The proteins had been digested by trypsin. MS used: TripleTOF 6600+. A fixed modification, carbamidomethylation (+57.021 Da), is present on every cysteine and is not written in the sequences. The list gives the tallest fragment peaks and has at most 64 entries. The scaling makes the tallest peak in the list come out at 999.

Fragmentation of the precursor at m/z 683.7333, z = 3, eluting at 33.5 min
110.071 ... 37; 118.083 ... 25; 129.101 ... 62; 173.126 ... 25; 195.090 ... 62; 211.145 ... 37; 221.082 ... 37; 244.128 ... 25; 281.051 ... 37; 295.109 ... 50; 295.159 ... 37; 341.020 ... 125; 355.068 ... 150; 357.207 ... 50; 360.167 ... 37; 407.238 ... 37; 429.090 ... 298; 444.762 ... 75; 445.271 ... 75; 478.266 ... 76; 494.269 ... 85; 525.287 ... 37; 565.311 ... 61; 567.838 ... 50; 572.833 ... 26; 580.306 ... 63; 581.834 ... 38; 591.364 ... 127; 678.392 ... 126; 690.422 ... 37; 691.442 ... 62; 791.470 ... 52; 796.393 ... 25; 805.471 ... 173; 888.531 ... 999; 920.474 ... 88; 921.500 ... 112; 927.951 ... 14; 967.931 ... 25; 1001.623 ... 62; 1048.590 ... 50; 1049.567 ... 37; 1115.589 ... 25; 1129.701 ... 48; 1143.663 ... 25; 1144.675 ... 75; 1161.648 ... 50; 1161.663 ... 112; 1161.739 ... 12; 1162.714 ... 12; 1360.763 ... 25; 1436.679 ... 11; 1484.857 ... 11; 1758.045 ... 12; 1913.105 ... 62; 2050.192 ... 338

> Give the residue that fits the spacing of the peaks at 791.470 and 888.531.
gap=97.061; residue=proline (P); residue mass=97.053

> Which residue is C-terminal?
That is arginine (R).

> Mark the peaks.
y(4) 494.269
y(5) 565.311
y(6) 678.392
y(7) 791.470
y(8) 888.531
y(8)++ 444.762
y(9) 1001.623
y(10) 1129.701
b(2) 195.090
b(4) 407.238
b(6) 591.364
b(7) 690.422
b(8) 805.471
b(9) 920.474
b(10) 1048.590
b(11) 1161.663
b(14) 1484.857
b(11)-H2O 1143.663
LP internal 211.145
DK internal 244.128
Imm-H 110.071

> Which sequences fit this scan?
#1 HGVLALVDDKLPIIAFATR (confidence 99%)

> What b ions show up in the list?
b2, b4, b6, b7, b8, b9, b10, b11 and b14.

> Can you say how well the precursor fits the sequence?
-0.1 ppm, based on a calculated m/z of 683.7334.

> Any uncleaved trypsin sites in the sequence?
1, C-terminal to K10.